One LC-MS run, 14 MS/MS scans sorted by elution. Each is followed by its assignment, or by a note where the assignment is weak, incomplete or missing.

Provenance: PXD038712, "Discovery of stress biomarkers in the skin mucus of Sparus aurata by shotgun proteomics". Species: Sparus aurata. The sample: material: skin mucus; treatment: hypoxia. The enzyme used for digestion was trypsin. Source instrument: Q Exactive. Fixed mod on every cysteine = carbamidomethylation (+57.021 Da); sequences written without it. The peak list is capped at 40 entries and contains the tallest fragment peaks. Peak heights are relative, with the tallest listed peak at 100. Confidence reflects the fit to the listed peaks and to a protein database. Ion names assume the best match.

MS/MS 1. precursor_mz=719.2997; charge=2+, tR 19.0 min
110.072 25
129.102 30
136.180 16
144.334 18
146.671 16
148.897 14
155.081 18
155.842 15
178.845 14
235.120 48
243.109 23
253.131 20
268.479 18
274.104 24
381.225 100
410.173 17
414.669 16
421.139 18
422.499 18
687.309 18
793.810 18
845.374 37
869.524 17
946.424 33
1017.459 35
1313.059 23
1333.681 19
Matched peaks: 110.072 H immonium, 129.102 y1-H2O, 235.120 internal-PH, 274.104 b3, 381.225 y3, 421.139 b4, 845.374 y7, 946.424 y8, 1017.459 y9
First choice: TDGM(ox)ATGYEDPHK (0.90)
Precursor mass error: -2.1 ppm | Share of listed intensity explained: 52% | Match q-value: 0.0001 | Species: Sparus aurata | Order not fixed by the main ion series: T1-G3, G7-D10, P11-K13

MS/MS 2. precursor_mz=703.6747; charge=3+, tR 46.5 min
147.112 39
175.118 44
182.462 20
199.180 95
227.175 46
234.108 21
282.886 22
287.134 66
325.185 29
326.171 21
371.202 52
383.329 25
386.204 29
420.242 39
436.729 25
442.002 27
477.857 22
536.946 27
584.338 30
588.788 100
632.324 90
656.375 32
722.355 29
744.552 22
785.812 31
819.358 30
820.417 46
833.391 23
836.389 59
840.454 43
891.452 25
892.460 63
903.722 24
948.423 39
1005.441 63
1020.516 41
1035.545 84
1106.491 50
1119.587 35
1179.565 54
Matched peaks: 147.112 y1, 325.185 b3-H2O, 326.171 b3-NH3, 420.242 y4, 584.338 b6, 632.324 y6, 833.391 y8, 840.454 b9, 948.423 y9, 1005.441 y10, 1106.491 y11
First choice: KVDLGAAANYTGDNSPDTATK (0.90)
Precursor mass error: +0.0 ppm | Share of listed intensity explained: 28% | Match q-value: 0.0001 | Species: Sparus aurata | Order not fixed by the main ion series: K1-A6, A7-N9, N14-S15, P16-D17, T18-T20

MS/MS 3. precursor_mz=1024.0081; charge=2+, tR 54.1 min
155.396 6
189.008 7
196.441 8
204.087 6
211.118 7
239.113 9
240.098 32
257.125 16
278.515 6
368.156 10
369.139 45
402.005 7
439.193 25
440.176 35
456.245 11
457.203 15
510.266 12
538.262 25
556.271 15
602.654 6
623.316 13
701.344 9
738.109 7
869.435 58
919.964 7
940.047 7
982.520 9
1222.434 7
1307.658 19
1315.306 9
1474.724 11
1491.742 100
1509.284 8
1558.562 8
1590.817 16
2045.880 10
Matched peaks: 239.113 b2-H2O, 240.098 b2-NH3, 257.125 b2, 368.156 b3-H2O, 369.139 b3-NH3, 439.193 b4-H2O, 440.176 b4-NH3, 456.245 y4, 457.203 b4, 538.262 b5-H2O, 556.271 b5, 623.316 internal-PSPNNL, 701.344 y7, 869.435 y9, 982.520 y10, 1307.658 y13, 1474.724 y15-NH3, 1491.742 y15, 1590.817 y16
First choice: QQEAVPSPNNLPASTGPPDK (0.90)
Precursor mass error: -0.1 ppm | Share of listed intensity explained: 79% | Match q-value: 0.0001 | Order not fixed by the main ion series: E3-A4, P6-S7, P8-N10, P12-A13, S14-G16, P17-K20

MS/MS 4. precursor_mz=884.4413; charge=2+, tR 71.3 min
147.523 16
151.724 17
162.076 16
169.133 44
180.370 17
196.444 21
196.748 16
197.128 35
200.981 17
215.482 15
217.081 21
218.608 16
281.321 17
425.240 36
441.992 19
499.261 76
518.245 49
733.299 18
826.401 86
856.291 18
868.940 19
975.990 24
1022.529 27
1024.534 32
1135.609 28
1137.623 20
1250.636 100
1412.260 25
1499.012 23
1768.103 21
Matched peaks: 169.133 internal-PV-CO, 197.128 internal-PV, 217.081 y2-H2O, 425.240 internal-PVLD, 499.261 b4, 518.245 y5, 826.401 b7, 1022.529 b9, 1135.609 b10, 1250.636 b11
First choice: RVQDPTEPVLDPVSES (0.90)
Precursor mass error: -0.3 ppm | Share of listed intensity explained: 56% | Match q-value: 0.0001 | Species: Sparus aurata | Order not fixed by the main ion series: R1-D4, P5-E7, P8-V9, P12-S16

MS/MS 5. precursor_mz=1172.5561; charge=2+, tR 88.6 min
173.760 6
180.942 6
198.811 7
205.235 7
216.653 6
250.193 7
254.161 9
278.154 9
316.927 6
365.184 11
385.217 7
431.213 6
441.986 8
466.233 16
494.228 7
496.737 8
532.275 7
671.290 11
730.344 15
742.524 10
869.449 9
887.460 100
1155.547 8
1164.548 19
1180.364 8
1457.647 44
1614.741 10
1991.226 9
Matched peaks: 254.161 b2, 278.154 y2, 365.184 y3, 466.233 y4, 730.344 y6, 869.449 b7-H2O, 887.460 b7, 1457.647 y13
First choice: RPELYLDPESEEGVTYTSMK (0.90)
Precursor mass error: +1.5 ppm | Share of listed intensity explained: 57% | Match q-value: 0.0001 | Species: Sparus aurata | Order not fixed by the main ion series: R1-P2, E3-D7, P8-V14, T15-Y16, M19-K20

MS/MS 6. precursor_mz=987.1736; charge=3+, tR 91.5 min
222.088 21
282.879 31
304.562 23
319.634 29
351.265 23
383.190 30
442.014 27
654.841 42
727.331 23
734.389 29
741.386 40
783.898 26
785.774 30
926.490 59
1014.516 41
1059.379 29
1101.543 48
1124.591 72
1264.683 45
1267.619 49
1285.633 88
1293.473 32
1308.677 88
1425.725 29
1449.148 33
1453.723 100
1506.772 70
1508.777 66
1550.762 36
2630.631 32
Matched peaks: 383.190 internal-PTPS, 654.841 y12++, 926.490 y8, 1014.516 b9, 1101.543 b10, 1124.591 y10, 1267.619 b12-H2O, 1285.633 b12, 1308.677 y12, 1425.725 a14, 1453.723 b14, 1506.772 y14, 1550.762 b15
First choice: RGTLDQLTESPSPAPTPSPTPVEELSPR (0.90)
Precursor mass error: +1.9 ppm | Share of listed intensity explained: 58% | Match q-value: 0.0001 | Species: Sparus aurata | Order not fixed by the main ion series: R1-E9, P11-S12, P13-A14, P17-S18, P19-T20, P21-R28

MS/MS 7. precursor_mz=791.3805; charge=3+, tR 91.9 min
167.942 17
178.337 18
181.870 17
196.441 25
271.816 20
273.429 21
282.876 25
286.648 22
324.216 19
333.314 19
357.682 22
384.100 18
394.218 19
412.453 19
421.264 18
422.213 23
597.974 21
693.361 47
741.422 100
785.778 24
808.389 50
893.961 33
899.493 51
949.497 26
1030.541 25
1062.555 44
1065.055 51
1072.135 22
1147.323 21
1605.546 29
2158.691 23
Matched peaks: 394.218 a4, 422.213 b4, 693.361 b7, 741.422 y6, 808.389 b8, 899.493 y8, 1062.555 y9
First choice: HGLNSAIDMGNEAYSAPEVLQR (0.90)
Precursor mass error: -1.3 ppm | Share of listed intensity explained: 38% | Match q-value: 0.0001 | Species: Sparus aurata | Order not fixed by the main ion series: H1-N4, S5-I7, M9-A13, S15-A16, P17-R22

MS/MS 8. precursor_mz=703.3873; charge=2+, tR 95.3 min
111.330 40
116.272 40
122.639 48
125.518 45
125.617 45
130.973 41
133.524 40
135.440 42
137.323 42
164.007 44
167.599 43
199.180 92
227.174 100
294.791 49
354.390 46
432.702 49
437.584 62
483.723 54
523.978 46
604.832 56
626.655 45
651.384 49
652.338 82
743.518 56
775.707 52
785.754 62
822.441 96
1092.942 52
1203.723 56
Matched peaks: 199.180 a2, 227.174 b2, 652.338 y5, 822.441 y7
First choice: LLEVEGLYSQVR (0.90)
Precursor mass error: -0.9 ppm | Share of listed intensity explained: 24% | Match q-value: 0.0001 | Species: Sparus aurata | Order not fixed by the main ion series: E3-E5, G6-L7, Y8-R12

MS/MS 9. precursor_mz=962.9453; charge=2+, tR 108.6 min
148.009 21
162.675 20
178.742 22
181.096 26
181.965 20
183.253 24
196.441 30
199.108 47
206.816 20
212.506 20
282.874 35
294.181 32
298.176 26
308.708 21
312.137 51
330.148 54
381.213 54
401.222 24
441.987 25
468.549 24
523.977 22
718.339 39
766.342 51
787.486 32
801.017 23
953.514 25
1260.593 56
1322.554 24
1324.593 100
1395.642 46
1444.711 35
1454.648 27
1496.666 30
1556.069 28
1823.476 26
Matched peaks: 294.181 y2, 298.176 internal-PTV, 312.137 b3-H2O, 330.148 b3, 766.342 y6, 1260.593 y11-CH4SO, 1324.593 y11, 1395.642 y12, 1496.666 y13
First choice: MPTVTAPNLSM(ox)PEMDFK (0.45); alternatively MPTVTAPNISM(ox)PEMDFK (0.45)

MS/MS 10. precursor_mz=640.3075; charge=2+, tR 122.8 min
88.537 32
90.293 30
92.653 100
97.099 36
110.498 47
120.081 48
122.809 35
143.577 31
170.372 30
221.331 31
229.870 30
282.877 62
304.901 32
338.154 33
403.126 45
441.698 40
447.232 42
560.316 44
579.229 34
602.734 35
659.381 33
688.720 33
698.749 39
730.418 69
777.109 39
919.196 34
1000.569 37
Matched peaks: 120.081 F immonium, 403.126 b3, 447.232 y4, 560.316 y5, 659.381 y6, 730.418 y7
First choice: (ac)-MNDFAVLNTGR (0.99)
Precursor mass error: -1.7 ppm | Share of listed intensity explained: 26% | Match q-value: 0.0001 | Species: Sparus aurata | Order not fixed by the main ion series: M1-D3, N8-R11

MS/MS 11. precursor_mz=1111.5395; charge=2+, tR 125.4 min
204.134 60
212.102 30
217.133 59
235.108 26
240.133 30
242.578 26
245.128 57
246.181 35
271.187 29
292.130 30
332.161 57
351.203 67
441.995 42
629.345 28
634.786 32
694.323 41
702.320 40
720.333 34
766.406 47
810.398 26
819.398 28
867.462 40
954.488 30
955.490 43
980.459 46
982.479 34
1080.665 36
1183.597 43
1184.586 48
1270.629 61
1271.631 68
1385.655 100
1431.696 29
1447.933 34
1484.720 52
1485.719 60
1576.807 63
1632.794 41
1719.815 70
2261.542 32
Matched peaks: 204.134 y2, 332.161 internal-PFS, 351.203 y3, 720.333 b7-H2O, 766.406 y8, 819.398 b8-H2O, 867.462 y9, 954.488 y10, 1183.597 y12, 1270.629 y13, 1271.631 y13 13C, 1385.655 y14, 1484.720 y15, 1485.719 y15 13C
First choice: SATPFSFVDSTQSTGTGSLFGK (0.90)
Precursor mass error: +4.7 ppm | Share of listed intensity explained: 43% | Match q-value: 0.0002 | Species: Sparus aurata | Order not fixed by the main ion series: S1-F7, T11-Q12, G15-L19, G21-K22

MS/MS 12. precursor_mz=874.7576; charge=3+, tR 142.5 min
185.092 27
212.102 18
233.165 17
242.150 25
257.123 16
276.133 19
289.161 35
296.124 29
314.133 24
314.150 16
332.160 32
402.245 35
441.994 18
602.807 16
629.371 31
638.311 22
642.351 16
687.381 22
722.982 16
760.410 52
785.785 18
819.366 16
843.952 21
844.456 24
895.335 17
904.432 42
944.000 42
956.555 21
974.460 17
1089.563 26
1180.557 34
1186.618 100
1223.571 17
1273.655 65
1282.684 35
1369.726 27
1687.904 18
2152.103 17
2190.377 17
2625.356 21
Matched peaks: 242.150 internal-LAG, 289.161 y2, 296.124 internal-PSE-H2O, 314.133 internal-PSE, 402.245 y3, 629.371 y5, 687.381 b6, 760.410 y6, 974.460 b9, 1089.563 y9, 1186.618 y10, 1273.655 y11
First choice: VFQQLAGDDM(ox)EVSPSELMNILNR (0.90)
Precursor mass error: +1.7 ppm | Share of listed intensity explained: 43% | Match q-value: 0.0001 | Species: Sparus aurata | Order not fixed by the main ion series: V1-A6, G7-D9, M10-V12, S15-L17, N19-I20, N22-R23

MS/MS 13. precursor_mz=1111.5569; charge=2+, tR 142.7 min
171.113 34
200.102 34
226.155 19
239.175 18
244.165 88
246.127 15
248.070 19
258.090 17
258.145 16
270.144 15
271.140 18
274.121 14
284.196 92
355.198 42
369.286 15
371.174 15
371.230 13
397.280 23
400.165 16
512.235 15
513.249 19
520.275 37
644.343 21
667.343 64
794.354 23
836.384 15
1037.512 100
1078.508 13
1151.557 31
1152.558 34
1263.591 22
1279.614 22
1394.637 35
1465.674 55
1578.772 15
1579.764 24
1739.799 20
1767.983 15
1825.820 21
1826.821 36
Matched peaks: 171.113 b2, 226.155 y2-H2O, 244.165 y2, 246.127 internal-CI-CO, 248.070 internal-SC, 258.090 internal-PC, 274.121 internal-CI, 284.196 b3, 355.198 y3-H2O, 369.286 a4, 371.174 internal-PCI, 397.280 b4, 520.275 y4, 644.343 b6, 667.343 y5, 794.354 internal-PCIFFE, 1037.512 y8, 1151.557 y9, 1152.558 y9 13C, 1279.614 y10, 1394.637 y11, 1465.674 y12, 1578.772 y13, 1579.764 y13 13C, 1825.820 y15, 1826.821 y15 13C
First choice: GLLLSCIADQNPCIFFEPK (0.99)
Precursor mass error: +3.6 ppm | Share of listed intensity explained: 78% | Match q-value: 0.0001 | Species: Sparus aurata | Order not fixed by the main ion series: G1-L2, S5-C6, P12-I14, F16-E17, P18-K19

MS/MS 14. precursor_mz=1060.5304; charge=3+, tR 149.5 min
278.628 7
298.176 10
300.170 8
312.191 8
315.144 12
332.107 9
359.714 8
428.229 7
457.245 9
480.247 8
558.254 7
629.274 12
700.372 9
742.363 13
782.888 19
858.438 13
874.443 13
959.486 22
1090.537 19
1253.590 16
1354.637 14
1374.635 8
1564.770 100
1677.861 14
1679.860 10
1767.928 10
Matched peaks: 298.176 internal-PSL, 300.170 internal-LW, 312.191 internal-PLT, 315.144 internal-WQ, 332.107 b3, 428.229 internal-LWQ, 480.247 y9++, 629.274 b6, 700.372 y6, 742.363 b7, 782.888 y14++, 858.438 y8, 959.486 y9, 1253.590 y11, 1354.637 y12, 1564.770 y14, 1677.861 y15
First choice: TDDPSLIEGFLWQIPLTYMTSASSTIHR (0.90)
Precursor mass error: +1.5 ppm | Share of listed intensity explained: 76% | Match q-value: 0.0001 | Species: Sparus aurata | Order not fixed by the main ion series: T1-D3, P4-L6, E8-Q13, P15-L16, Y18-M19, S21-A22, S23-R28